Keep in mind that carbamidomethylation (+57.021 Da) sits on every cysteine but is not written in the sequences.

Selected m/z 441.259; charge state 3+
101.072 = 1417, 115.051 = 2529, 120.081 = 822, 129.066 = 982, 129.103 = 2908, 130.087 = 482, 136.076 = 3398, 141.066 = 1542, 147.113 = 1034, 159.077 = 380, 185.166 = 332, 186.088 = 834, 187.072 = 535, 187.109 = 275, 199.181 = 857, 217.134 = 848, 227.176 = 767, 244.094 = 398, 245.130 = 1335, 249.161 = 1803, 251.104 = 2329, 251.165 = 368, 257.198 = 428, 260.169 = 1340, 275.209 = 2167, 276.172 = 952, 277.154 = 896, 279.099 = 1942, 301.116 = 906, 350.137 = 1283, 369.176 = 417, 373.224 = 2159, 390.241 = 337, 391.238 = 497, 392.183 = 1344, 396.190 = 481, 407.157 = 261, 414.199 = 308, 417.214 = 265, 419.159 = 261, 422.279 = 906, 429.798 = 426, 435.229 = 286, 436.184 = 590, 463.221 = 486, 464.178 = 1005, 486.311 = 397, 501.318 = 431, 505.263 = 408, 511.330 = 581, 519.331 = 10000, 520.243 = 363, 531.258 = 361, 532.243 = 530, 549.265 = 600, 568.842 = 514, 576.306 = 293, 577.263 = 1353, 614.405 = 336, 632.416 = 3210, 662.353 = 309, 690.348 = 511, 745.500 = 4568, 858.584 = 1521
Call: GGADYILLPFKK
Est. probability: 99%
Molecular formula: C64H100N14O16 | Calculated mass: 1320.7442 Da | Matched intensity: 90% | Protein's organism: Homo sapiens | Observed mass: 1320.755 Da
Ions assigned: [(147.113, "y1 +K"), (275.209, "y2 +K"), (422.279, "y3 +F"), (519.331, "y4 +P"), (260.169, "y4++"), (632.416, "y5 +L"), (745.500, "y6 +L"), (858.584, "y7 +I"), (429.798, "y7++"), (511.330, "y8++ +Y"), (568.842, "y9++ +D"), (115.051, "b2 +GG"), (186.088, "b3 +A"), (301.116, "b4 +D"), (464.178, "b5 +Y"), (577.263, "b6 +I"), (690.348, "b7 +L"), (129.103, "y1-H2O"), (130.087, "y1-NH3"), (257.198, "y2-H2O"), (501.318, "y4-H2O"), (436.184, "a5"), (549.265, "a6"), (662.353, "a7"), (101.072, "int. GA-CO"), (129.066, "int. GA"), (159.077, "int. AD-CO"), (187.072, "int. AD"), (199.181, "int. IL-CO"), (217.134, "int. PF-CO"), (227.176, "int. IL"), (244.094, "int. GAD"), (245.130, "int. PF"), (249.161, "int. YI-CO"), (251.104, "int. DY-CO"), (276.172, "int. FK"), (277.154, "int. YI"), (279.099, "int. DY"), (350.137, "int. ADY"), (373.224, "int. PFK"), (390.241, "int. YIL"), (392.183, "int. DYI"), (407.157, "int. GADY"), (463.221, "int. ADYI"), (486.311, "int. LPFK"), (120.081, "immonium F"), (136.076, "immonium Y")]

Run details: The sample derives from Homo sapiens. The sample: strain: HEK293T; material: cells; genotype: overexpression of Flag-tagged human RIPK1; treatment: anti-Flag pull-down of Flag-RIPK1; extract: anti-Flag immunoprecipitate, in-gel tryptic digest. Proteins were digested with trypsin. These are HCD spectra acquired on Orbitrap Fusion.